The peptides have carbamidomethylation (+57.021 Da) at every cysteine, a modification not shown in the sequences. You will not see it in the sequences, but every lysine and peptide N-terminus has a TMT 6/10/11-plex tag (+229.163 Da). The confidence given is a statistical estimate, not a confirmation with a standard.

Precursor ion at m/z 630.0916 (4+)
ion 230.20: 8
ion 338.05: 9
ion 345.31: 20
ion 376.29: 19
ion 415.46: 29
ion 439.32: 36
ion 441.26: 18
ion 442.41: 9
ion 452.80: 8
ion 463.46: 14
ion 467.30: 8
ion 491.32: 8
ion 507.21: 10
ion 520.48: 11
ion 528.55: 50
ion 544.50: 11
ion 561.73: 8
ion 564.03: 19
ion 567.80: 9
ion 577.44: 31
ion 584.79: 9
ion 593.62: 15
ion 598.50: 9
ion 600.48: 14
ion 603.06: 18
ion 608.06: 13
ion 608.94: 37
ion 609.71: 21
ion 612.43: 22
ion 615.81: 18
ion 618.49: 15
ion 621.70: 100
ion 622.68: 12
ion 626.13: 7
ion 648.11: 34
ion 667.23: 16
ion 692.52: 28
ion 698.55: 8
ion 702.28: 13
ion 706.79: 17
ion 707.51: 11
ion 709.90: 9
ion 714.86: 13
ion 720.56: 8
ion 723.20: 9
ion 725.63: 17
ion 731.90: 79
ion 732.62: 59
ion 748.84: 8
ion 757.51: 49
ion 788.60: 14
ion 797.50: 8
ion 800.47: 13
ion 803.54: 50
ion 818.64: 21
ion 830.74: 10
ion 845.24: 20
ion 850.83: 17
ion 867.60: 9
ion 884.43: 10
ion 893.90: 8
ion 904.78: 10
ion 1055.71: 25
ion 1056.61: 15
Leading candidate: N[Deamidated]SVSLSWTKPEHDGGSK [95%]
Monoisotopic mass: 2516.3480 Da
Explained intensity: 43%
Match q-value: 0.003
Precursor neutral mass: 2516.337 Da
Residues whose order the peaks leave open: S2-S4, T8-K9, P10-E11
Annotated peaks: 345.31 b1, 376.29 y1, 415.46 y6++ or b2-NH3, 463.46 y2, 520.48 y3, 528.55 y8++, 577.44 y4, 600.48 b4-H2O, 618.49 b4, 648.11 b13+++, 692.52 y5, 723.20 b9-H2O++, 731.90 b9++, 757.51 y10++, 800.47 b6-H2O, 818.64 b6, 845.24 b11++, 850.83 y11++, 893.90 y12++, 904.78 b12-H2O++, 1055.71 y8, 1056.61 y8 isotope

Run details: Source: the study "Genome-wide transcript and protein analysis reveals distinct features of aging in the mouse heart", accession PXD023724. The analysed material came from Mus musculus. Recorded for this sample: strain: Diversity Outbred; material: heart; mixed in run: 10 mice of ages 6, 12 and 18 months, both sexes. The peptides result from digestion with trypsin. MS/MS on Orbitrap Fusion, fragmentation by CID. Fragments were measured at unit resolution, so match them within 0.5 m/z.